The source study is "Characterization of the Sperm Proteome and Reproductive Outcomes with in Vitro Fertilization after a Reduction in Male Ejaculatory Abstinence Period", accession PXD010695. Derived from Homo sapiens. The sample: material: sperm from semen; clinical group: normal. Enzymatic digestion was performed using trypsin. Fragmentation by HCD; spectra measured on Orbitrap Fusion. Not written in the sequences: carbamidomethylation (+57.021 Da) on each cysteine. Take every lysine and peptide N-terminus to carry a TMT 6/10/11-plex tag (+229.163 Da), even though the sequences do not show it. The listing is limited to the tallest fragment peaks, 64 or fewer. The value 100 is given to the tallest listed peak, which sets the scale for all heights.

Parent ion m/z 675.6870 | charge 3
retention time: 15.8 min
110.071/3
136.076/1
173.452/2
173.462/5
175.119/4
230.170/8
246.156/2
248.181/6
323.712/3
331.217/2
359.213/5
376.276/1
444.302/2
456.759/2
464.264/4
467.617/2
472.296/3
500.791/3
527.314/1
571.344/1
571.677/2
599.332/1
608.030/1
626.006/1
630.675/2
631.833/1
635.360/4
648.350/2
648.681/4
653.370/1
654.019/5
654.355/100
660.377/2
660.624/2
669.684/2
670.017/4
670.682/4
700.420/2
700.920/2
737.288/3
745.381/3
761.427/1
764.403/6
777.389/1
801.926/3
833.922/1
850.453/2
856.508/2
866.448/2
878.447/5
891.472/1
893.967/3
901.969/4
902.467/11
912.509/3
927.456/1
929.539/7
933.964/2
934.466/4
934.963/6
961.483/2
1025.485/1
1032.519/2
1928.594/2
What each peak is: [(654.355, "precursor-CH4SO+++"), (230.170, "cleaved tag"), (929.539, "y6"), (764.403, "b4"), (878.447, "b5"), (359.213, "b1"), (670.017, "precursor-NH3+++"), (635.360, "b3"), (175.119, "y1"), (912.509, "y6-NH3"), (801.926, "y12-CH4SO++"), (472.296, "b2"), (745.381, "y11-CH4SO++"), (323.712, "y3++"), (500.791, "y7++"), (1032.519, "b7-CH4SO"), (669.684, "precursor-H2O+++"), (850.453, "a5"), (456.759, "y6-NH3++"), (961.483, "b6-CH4SO"), (331.217, "a1"), (444.302, "a2"), (136.076, "imm Y"), (833.922, "y12++"), (1025.485, "b6"), (777.389, "y11++")]
Shortlist:
1. EIYENM(+15.99)APGENKR (prob. 99%)
Modified residues: oxidation on M6 | Chemical formula: C81[13C]8H143N21[15N]2O28S | Calculated monoisotopic mass: 2024.0403 Da | Precursor error: -0.5 ppm | Explained intensity: 64% | Bonds covered: 9 of 12 | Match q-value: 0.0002 | Protein: 26S proteasome non-ATPase regulatory subunit 2 (PSMD2, Q13200) | Species: Homo sapiens | Stretches of unproven order: P8-E10, N11-K12